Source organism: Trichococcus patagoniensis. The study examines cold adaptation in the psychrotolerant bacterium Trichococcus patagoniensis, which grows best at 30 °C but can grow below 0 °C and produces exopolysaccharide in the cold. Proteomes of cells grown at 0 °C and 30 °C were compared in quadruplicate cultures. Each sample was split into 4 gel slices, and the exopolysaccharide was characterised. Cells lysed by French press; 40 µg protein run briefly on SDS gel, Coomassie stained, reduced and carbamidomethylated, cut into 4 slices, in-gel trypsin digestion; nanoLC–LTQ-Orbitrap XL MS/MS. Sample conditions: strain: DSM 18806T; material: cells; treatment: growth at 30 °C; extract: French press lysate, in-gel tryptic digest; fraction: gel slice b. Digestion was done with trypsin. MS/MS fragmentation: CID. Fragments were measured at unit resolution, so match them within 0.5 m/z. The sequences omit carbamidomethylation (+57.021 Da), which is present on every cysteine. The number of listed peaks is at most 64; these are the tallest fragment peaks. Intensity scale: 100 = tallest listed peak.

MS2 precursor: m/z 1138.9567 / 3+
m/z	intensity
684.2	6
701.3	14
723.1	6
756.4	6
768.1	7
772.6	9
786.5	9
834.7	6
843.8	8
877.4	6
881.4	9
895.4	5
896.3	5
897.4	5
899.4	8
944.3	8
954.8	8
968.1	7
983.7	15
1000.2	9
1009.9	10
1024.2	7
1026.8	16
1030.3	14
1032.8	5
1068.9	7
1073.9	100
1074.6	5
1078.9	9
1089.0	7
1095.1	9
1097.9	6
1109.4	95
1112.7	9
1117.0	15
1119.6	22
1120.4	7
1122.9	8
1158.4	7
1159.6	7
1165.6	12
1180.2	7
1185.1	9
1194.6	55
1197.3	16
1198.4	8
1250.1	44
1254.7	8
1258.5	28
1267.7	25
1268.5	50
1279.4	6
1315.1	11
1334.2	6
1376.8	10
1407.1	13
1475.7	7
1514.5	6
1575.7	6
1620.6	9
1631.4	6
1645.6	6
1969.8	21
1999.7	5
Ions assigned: 723.1 (y(13) 2+) | 968.1 (y(18) 2+) | 1073.9 (y(20) 2+ +PD) | 1109.4 (y(21) 2+ +A) | 1194.6 (y(23) 2+ +GI) | 1258.5 (y(24) 2+ +Q) | 1315.1 (y(25) 2+ +L) | 1407.1 (y(27) 2+ +AI) | 1514.5 (y(29) 2+ +SQ) | 899.4 (b(9)) | 1197.3 (b(12) +QGI) | 1268.5 (b(13) +A) | 1969.8 (b(20)) | 1620.6 (b(32) 2+) | 768.1 (b(8)-H2O) | 881.4 (b(9)-H2O) | 1250.1 (y(24)-NH3 2+ or y(24)-H2O 2+) | 1198.4 (b(12) isotope)
Ranked matches: {"TLTASQAILQGIAPDGGLYVPDHIPALDIALDR": "probable"}
PTMs: none | Calculated monoisotopic mass: 3413.8195 Da | Error: +8.4 ppm | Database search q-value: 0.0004 | Organism: Trichococcus patagoniensis | Measured neutral mass: 3413.848 Da | Order not shown by the fragments: T1-A4, S5-Q6, A7-I8, G11-I12, P14-D15, G16-V20, P21-D32